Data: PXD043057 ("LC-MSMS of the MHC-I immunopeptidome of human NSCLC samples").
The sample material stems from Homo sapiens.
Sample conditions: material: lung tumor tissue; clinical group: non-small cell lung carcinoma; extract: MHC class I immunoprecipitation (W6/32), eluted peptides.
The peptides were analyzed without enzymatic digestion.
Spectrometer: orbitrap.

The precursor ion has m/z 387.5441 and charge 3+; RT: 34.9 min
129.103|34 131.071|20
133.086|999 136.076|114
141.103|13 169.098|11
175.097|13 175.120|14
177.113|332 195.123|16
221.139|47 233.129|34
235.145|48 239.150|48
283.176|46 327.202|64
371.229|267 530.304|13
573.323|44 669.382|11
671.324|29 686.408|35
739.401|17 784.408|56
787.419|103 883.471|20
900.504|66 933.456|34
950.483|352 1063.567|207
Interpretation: PYVDRQNRI - 0.99
Formula: C50H81N17O15; Error: +0.6 ppm; Explained intensity: 18%; Bond coverage: 4 of 8; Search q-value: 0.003; Measured neutral mass: 1159.610 Da
Marked peaks: 136.076 [imm. Y], 233.129 [a2], 530.304 [y4], 669.382 [y5-NH3], 686.408 [y5], 784.408 [y6-NH3], 883.471 [y7-NH3], 900.504 [y7], 1063.567 [y8]